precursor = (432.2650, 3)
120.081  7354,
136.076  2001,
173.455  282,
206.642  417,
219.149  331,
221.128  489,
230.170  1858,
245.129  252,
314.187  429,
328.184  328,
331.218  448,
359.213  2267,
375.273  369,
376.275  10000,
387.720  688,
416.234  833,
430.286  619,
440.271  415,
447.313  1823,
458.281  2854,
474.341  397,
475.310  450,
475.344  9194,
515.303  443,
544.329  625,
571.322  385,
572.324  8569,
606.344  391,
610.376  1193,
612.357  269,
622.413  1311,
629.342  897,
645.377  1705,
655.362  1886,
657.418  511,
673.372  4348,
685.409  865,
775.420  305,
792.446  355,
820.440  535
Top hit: (+229.16)-EVNTFVK(+229.16)
Reliability: 0.99
Formula: C54[13C]8H101N11[15N]2O16; Matched intensity: 79%; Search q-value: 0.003; From protein: Deoxyguanosine kinase, mitochondrial (DGUOK, Q16854); Position in protein: 269-275; Protein's organism: Homo sapiens
Peak labels: 120.081 -> F immonium | 230.170 -> intact tag | 331.218 -> a1 | 359.213 -> b1 | 376.275 -> y1 | 430.286 -> a2 | 440.271 -> b2-H2O | 458.281 -> b2 | 475.344 -> y2 | 544.329 -> a3 | 572.324 -> b3 | 622.413 -> y3 | 645.377 -> a4 | 655.362 -> b4-H2O | 673.372 -> b4 | 792.446 -> a5 | 820.440 -> b5

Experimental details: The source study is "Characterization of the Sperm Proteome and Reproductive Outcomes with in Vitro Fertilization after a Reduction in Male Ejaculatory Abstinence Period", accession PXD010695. Sample species: Homo sapiens. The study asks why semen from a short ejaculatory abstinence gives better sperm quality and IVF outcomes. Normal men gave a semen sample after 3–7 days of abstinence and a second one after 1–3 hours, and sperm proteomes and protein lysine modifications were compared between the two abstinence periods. Conditions of this sample: material: sperm from semen; clinical group: normal. Digested with trypsin. The measurements used Orbitrap Fusion as the mass spectrometer and HCD for fragmentation.